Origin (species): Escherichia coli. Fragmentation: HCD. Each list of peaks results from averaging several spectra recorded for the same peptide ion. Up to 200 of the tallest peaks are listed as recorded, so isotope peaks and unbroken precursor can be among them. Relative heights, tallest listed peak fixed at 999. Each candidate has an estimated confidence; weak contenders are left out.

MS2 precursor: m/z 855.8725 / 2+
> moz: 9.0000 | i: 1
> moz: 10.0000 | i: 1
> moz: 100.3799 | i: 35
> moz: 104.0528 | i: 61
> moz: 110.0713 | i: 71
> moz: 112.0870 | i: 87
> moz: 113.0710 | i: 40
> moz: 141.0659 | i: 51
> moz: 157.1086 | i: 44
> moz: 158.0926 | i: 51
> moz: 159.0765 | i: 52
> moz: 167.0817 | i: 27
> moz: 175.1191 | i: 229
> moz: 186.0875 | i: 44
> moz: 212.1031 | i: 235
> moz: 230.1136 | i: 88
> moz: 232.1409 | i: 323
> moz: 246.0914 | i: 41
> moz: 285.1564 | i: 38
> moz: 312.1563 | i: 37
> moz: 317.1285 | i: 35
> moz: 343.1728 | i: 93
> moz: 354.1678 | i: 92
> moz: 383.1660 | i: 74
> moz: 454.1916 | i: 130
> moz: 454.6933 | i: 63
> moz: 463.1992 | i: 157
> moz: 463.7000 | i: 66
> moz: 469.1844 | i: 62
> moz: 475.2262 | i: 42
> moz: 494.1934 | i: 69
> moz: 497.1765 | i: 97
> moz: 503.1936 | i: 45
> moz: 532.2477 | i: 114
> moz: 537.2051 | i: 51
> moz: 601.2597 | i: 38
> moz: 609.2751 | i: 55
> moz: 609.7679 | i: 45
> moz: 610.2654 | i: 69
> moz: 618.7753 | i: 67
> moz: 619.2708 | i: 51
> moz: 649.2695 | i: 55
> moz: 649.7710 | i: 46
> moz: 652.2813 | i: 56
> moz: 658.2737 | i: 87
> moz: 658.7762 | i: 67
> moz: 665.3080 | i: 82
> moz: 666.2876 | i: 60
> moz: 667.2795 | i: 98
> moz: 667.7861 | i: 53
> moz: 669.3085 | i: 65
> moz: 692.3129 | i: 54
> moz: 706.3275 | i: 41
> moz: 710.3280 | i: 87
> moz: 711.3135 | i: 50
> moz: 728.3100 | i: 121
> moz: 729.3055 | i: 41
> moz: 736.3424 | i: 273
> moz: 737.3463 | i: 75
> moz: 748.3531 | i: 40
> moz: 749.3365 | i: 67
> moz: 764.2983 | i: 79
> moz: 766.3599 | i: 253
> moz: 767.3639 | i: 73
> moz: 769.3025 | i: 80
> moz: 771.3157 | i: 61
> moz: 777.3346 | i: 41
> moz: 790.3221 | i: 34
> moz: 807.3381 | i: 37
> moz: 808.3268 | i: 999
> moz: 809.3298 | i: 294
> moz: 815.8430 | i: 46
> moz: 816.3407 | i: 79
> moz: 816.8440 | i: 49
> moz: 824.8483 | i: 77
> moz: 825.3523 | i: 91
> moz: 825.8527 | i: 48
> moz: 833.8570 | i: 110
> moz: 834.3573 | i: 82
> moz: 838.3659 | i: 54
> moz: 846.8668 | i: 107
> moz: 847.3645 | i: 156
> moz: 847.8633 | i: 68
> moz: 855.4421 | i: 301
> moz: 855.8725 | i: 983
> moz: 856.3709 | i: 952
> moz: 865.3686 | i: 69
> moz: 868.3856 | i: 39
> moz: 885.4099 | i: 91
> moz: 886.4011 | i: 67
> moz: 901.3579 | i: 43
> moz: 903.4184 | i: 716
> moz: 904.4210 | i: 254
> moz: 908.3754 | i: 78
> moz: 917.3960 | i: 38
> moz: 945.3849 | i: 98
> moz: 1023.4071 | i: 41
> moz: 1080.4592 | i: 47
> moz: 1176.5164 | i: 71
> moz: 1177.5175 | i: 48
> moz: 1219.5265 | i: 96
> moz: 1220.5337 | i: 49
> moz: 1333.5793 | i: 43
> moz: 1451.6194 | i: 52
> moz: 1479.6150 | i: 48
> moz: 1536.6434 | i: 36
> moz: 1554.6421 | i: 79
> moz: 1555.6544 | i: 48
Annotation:
175.12	y1 +R
232.14	y2 +G
475.23	y5 +GGE
532.25	y6 +G
669.31	y7 +H
766.36	y8 +P
903.42	y9 +H
159.08	b2 +GT
230.11	b3 +A
808.33	b8
945.38	b9 +H
1479.62	b15
157.11	y1-H2O
158.09	y1-NH3
343.17	y3-H2O
652.28	y7-NH3
748.35	y8-H2O
749.34	y8-NH3
885.41	y9-H2O
1023.41	y10-NH3
141.07	b2-H2O
212.10	b3-H2O
790.32	b8-H2O
917.40	a9
1451.62	a15
846.87	prec-H2O(2+)
847.36	prec-NH3(2+)
855.87	prec(2+)
246.09	int(MN)
317.13	int(AMN)
104.05	imm. M
110.07	imm. H
112.09	imm. R-NH3
767.36	y8 13C
809.33	b8 13C
847.86	prec-NH3(2+) 13C
856.37	prec(2+) 13C
886.40	y9-H2O 13C
904.42	y9 13C
Putative peptide: GTAMNPVDHPHGGGEGR + a sodium ion in place of a proton (+21.982 Da) (site open), probability 0.99
Species: Escherichia coli